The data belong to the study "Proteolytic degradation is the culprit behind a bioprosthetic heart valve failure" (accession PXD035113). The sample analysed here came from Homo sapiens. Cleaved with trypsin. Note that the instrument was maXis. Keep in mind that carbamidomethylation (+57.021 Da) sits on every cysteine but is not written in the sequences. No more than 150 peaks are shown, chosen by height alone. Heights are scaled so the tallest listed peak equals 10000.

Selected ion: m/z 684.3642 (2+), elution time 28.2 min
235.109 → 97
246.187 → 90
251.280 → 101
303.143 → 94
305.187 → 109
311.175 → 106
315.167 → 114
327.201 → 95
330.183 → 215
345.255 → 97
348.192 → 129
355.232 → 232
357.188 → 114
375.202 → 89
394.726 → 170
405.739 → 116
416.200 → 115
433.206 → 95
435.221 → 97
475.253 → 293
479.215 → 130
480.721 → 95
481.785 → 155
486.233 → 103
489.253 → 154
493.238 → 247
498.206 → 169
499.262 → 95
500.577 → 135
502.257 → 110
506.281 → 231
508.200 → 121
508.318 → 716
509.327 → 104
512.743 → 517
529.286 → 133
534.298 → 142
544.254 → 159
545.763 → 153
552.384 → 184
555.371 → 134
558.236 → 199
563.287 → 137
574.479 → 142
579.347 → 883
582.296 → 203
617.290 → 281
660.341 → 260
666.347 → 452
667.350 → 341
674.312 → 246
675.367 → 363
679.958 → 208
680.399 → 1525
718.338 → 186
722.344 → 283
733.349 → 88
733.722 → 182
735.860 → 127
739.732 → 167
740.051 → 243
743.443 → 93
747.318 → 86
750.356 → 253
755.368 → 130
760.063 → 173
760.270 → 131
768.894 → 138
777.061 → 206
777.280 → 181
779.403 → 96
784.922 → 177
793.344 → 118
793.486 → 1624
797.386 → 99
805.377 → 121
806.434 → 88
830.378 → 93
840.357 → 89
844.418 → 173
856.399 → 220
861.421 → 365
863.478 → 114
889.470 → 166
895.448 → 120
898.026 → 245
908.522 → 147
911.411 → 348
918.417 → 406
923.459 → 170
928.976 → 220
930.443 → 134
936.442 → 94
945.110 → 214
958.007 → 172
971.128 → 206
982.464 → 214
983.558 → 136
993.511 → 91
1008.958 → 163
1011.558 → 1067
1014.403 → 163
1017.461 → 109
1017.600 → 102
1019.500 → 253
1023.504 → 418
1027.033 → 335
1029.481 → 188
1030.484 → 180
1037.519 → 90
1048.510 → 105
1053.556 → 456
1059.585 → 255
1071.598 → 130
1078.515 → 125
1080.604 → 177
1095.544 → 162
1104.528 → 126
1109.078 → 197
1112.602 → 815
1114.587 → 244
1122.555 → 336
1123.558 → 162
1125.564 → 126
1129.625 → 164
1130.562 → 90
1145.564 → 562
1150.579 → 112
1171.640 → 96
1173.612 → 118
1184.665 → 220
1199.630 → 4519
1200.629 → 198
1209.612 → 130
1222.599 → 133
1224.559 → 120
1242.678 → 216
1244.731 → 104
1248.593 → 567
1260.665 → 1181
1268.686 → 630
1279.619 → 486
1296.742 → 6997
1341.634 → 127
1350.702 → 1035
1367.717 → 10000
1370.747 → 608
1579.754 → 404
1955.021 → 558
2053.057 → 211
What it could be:
  APSTW[+31.9898]LTAYVVK	0.90
Formula: C64H98N14O19 | Precursor mass error: +0.4 ppm | Share of listed intensity explained: 40% | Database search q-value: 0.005 | Protein: Complement C3 (C3, P01024) | Residues: 1073-1084 | Stretches of unproven order: A1-P2, V11-K12
Ions assigned: y2 = 246.187; y3 = 345.255; y4 = 508.318; y5 = 579.347; y6 = 680.399; y7 = 793.486; y8 = 1011.558; y8^2+ = 506.281; y9 = 1112.602; y10 = 1199.630; b10 = 1122.555; b10-H2O = 1104.528; parent-H2O^2+ = 675.367; parent = 1367.717; internal PSTW[+31.9898]LT = 718.338; b10 isotope = 1123.558; y10 isotope = 1200.629